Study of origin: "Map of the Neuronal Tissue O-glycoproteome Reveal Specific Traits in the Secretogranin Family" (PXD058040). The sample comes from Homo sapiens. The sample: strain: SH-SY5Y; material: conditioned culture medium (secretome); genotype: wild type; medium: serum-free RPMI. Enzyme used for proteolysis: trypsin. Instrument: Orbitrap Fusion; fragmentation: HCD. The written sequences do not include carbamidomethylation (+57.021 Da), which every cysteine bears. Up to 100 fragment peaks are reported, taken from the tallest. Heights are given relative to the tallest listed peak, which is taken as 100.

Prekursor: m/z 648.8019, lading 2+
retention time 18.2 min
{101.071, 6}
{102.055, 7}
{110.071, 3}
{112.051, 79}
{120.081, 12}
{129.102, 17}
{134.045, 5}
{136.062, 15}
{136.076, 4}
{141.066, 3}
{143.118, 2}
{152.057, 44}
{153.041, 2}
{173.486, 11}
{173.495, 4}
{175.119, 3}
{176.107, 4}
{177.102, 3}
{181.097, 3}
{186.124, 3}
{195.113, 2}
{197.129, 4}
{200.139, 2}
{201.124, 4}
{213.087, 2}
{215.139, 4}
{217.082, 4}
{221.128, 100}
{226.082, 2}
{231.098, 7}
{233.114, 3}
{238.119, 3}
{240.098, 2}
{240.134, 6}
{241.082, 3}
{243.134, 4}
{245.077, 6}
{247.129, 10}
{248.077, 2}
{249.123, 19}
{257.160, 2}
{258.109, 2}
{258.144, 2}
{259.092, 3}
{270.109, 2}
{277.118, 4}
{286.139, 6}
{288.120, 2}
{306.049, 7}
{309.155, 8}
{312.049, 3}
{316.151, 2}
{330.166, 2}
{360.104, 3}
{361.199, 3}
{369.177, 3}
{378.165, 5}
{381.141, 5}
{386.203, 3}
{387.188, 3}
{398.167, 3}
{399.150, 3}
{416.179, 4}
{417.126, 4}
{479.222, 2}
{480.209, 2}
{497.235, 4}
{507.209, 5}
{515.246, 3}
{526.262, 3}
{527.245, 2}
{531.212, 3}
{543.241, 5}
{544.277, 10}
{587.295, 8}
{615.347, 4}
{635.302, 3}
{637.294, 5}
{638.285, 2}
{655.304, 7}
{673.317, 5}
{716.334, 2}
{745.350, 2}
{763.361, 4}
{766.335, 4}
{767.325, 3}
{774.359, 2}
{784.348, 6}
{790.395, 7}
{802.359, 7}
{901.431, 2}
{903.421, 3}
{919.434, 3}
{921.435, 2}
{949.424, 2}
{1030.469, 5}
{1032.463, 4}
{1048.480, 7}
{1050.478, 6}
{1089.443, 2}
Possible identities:
  TFEEKQGTEID [0.99]
Calculated mass: 1295.5881 Da
Error: +0.9 ppm
Explained intensity: 36%
Source protein: Nucleolin (NCL, P19338)
Position in protein: 445-455
Measured neutral mass: 1295.589 Da
Specificity: one end was not made by the enzyme
Annotated peaks: imm. Q 101.071; imm. E 102.055; imm. F 120.081; y1 134.045; a2 221.128; y2 247.129; b2 249.123; internal GTE-H2O 270.109; internal GTE 288.120; b3 378.165; internal EKQ 386.203; y7-NH3(2+) 387.188; internal QGTE 416.179; b4 507.209; internal EEKQ 515.246; b5 635.302; b6-H2O 745.350; b6 763.361; y7 790.395; y8-H2O 901.431; b8-H2O 903.421; y8 919.434; b8 921.435; y9-H2O 1030.469; b9-H2O 1032.463; y9 1048.480; b9 1050.478